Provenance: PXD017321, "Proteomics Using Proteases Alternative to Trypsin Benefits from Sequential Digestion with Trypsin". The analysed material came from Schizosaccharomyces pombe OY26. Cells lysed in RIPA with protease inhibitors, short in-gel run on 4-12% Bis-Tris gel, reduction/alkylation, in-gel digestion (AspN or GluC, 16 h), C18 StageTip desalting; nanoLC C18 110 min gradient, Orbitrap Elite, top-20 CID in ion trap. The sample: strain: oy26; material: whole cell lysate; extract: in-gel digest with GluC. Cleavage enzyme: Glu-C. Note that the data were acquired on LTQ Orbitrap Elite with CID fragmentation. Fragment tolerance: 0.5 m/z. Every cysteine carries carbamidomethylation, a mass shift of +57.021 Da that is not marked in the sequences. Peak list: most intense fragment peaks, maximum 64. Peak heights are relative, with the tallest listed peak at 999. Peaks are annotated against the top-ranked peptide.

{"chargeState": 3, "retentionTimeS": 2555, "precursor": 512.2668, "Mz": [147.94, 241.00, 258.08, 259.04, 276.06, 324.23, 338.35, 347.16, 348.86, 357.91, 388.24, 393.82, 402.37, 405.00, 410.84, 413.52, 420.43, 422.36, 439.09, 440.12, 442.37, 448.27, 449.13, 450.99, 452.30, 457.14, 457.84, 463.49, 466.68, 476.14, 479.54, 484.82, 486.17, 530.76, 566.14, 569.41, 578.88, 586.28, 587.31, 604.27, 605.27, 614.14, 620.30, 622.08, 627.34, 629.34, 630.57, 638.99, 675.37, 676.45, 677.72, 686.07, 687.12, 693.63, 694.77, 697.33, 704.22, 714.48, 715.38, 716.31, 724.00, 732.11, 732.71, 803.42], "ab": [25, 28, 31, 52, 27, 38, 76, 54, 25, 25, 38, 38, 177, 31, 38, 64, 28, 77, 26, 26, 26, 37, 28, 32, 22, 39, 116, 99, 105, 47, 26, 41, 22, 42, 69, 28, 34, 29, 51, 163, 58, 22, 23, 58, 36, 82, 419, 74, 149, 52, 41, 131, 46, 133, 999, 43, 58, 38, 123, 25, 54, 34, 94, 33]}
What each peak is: 276.06 is y2, 402.37 is b8++, 463.49 is b13+++, 466.68 is y8++ or b9++, 476.14 is y4, 604.27 is y5 or b6, 630.57 is b12++, 675.37 is b7, 676.45 is b7 iso1, 694.77 is b13++, 715.38 is y6-NH3, 716.31 is y6-NH3 iso1, 732.71 is y13++, 803.42 is b8
Ranking:
1) AGYKLAAQQKAEQE, probability 0.99
Formula: C66H107N19O23 | Calculated monoisotopic mass: 1533.7787 Da | Explained intensity: 52% | Cleavages seen: 6 of 13 | Organism: Schizosaccharomyces pombe | Order not shown by the fragments: G2-A7, Q9-K10, A11-E12